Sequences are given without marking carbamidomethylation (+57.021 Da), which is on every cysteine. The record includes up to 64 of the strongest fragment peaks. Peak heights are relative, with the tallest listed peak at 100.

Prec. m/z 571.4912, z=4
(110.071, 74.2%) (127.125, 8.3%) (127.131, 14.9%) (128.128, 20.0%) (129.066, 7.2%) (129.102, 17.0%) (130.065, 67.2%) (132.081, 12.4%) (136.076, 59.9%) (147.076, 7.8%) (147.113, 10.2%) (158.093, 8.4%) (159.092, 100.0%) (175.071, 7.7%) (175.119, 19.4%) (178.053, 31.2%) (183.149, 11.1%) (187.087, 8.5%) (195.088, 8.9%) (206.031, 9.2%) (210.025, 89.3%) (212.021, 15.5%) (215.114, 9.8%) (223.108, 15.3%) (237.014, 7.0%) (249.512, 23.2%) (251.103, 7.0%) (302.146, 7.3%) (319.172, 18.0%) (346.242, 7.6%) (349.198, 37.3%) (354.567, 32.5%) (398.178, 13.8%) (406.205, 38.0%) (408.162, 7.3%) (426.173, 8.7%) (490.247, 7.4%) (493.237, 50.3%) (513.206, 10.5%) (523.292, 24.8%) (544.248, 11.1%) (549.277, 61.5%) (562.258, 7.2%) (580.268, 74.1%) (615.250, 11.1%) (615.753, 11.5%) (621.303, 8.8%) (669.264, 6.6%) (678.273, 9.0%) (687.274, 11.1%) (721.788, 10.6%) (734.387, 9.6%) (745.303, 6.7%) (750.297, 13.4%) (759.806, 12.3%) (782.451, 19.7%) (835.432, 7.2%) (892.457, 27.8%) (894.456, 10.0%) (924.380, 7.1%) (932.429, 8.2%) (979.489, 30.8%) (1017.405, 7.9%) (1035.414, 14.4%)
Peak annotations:
175.119 y1 +R
319.172 y3 +SG
406.205 y4 +S
493.237 y5 +S
580.268 y6 +S
426.173 b5
513.206 b6 +S
687.274 b8 +SS
1035.414 b11 +YGQ
615.250 b13^2+ +HG
158.093 y1-NH3
215.114 y2-NH3
302.146 y3-NH3
562.258 y6-H2O
408.162 b5-H2O
669.264 b8-H2O
1017.405 b11-H2O
678.273 b15-H2O^2+
721.788 b16-H2O^2+
750.297 b17-H2O^2+
398.178 a5
147.076 int(SS-CO)
175.071 int(SS)
195.088 int(GH)
223.108 int(SY-CO)
251.103 int(SY)
110.071 immonium H
136.076 immonium Y
159.092 immonium W
615.753 b13^2+ M+1
Peptide: SGSGHSSSYGQHGSGSGWSSSSGR [90%]
Chemical formula: C90H131N33O38
Monoisotopic mass: 2281.9333 Da
Share of listed intensity explained: 49%
Backbone bonds with an ion: 10 of 23
Taxon: Homo sapiens
Cleavage: one end was not made by the enzyme
Order taken from the database: S1-H5, Y9-Q11, H12-G13, S14-W18, S22-G23

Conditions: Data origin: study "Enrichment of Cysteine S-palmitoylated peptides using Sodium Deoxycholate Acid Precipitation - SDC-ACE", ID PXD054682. The study covers Acyrthosiphon pisum and Mus musculus. Digestion was done with trypsin. Fragmentation was done with HCD.